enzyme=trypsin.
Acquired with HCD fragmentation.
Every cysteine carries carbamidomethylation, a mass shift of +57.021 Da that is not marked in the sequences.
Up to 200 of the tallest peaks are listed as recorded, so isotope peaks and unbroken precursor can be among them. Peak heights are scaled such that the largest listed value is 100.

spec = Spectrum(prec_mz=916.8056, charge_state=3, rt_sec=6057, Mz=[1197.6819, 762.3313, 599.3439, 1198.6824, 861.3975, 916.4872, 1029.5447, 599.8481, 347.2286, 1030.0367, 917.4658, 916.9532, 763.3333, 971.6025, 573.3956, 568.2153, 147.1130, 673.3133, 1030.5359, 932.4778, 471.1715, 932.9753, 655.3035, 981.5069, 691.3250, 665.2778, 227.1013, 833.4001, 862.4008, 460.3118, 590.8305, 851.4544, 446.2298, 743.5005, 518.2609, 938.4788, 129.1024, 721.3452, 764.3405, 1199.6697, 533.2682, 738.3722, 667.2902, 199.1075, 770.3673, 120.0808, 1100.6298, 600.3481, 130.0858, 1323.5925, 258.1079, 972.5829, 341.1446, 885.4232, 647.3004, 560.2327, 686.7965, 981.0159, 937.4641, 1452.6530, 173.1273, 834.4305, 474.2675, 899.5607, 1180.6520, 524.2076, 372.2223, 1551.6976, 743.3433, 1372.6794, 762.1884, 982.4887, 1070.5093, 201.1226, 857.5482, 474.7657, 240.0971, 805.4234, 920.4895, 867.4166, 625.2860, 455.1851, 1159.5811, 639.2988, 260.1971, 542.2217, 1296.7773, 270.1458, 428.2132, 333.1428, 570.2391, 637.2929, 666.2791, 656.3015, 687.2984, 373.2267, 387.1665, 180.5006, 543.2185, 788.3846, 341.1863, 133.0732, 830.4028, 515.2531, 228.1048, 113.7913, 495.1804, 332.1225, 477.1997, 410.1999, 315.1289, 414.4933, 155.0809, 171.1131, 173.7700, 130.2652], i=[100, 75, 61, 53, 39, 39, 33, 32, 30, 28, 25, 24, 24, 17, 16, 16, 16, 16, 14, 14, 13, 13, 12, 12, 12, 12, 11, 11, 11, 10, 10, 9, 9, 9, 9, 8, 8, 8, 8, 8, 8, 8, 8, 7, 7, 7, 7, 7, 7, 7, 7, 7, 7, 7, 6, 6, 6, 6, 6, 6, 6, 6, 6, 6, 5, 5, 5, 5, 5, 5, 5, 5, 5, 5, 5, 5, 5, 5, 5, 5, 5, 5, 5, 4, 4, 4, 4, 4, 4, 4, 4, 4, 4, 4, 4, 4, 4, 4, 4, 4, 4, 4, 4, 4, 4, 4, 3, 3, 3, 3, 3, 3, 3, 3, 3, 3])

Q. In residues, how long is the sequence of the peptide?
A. Length: 27 residues.

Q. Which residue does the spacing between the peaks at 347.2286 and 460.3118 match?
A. The match is leucine or isoleucine (L/I): gap 113.0832, residue mass 113.0841.

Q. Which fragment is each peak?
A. 129.1024 y1-H2O, 130.0858 y1-NH3, 147.1130 y1, 171.1131 int GI, 173.1273 a2, 199.1075 int TP, 201.1226 b2, 227.1013 int PE, 228.1048 int PE iso1, 260.1971 y2, 270.1458 b3-H2O, 333.1428 int SSAS, 341.1446 int PEN, 341.1863 b4-H2O, 347.2286 y3, 428.2132 b5-H2O, 446.2298 b5, 455.1851 int PENN, 460.3118 y4, 471.1715 int PEED, 515.2531 b6-H2O, 518.2609 int PPPPE, 570.2391 int PEEDV, 573.3956 y5, 590.8305 y11-NH3^2, 599.3439 y11^2, 599.8481 y11^2 iso1, 600.3481 y11^2 iso2, 647.3004 int PPPPEE, 665.2778 int PPPEED, 666.2791 int PPPEED iso1, 667.2902 int PPEEDV, 673.3133 b8-H2O, 691.3250 b8, 743.5005 y7, 770.3673 b9-H2O, 788.3846 b9, 857.5482 y8, 867.4166 b10-H2O, 885.4232 b10, 932.4778 y17^2, 932.9753 y17^2 iso1, 971.6025 y9, 981.0159 y18^2, 982.4887 b11, 1029.5447 y19^2, 1100.6298 y10, 1180.6520 y11-NH3, 1197.6819 y11, 1198.6824 y11 iso1, 1452.6530 b15, 1551.6976 b16

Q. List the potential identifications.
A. ISSASSGTPPPPEEDVPENNGILISIK (very high)

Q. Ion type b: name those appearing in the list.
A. b2, b5, b8, b9, b10, b11, b15 and b16.

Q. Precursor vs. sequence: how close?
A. With a calculated m/z of 916.8028, the error comes to +3.1 ppm.

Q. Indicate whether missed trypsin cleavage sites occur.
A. None were missed.

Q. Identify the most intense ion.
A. For m/z 1197.6819, the assignment is y11: the last 11 residues (PENNGILISIK), charge 1+.